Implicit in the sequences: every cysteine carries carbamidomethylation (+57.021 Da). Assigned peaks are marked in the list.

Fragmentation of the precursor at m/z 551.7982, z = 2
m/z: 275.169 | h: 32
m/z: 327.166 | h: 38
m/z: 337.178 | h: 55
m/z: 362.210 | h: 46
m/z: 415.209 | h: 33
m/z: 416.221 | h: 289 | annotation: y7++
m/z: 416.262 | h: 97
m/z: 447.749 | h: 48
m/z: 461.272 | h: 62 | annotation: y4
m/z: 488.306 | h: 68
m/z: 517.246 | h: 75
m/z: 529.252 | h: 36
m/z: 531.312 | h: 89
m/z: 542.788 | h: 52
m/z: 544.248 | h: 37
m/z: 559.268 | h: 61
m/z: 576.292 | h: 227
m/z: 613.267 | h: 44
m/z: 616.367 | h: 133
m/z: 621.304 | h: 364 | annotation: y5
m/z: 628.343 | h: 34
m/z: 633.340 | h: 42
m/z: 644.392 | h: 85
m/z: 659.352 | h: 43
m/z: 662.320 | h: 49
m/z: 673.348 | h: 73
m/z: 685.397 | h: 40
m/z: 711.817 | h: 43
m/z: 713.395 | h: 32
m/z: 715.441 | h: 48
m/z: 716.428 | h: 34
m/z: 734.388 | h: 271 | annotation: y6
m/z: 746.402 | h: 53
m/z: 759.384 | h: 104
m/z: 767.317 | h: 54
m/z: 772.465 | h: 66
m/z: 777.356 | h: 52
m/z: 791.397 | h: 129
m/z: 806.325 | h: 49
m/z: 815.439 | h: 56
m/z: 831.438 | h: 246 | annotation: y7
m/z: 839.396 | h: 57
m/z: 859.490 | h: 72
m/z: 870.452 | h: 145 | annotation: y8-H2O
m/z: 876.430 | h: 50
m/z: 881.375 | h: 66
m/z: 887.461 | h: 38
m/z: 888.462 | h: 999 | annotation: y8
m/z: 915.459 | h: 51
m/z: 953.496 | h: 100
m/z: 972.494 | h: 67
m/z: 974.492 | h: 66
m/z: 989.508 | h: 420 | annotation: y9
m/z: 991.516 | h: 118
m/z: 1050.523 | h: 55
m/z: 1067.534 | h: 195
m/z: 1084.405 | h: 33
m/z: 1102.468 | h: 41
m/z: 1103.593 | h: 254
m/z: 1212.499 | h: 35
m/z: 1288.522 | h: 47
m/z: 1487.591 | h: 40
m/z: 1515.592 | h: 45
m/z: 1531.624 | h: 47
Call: ITGPICVNTK (almost certain)
Molecular formula: C47H83N13O15S
Share of listed intensity explained: 43%
Bond coverage: 6 of 9
Protein: Angiopoietin-related protein 1 (ANGPTL1, O95841)
Location: 60-69
Organism: Homo sapiens
Residues the ladder does not order: V7-K10

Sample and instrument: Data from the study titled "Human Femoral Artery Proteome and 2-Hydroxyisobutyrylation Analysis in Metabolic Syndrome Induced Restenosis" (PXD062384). organism=Homo sapiens. Digestion was done with trypsin. Tandem mass spectra were obtained on timsTOF Pro. Multiply charged fragments may be listed at their singly charged m/z, since the data were charge-deconvoluted.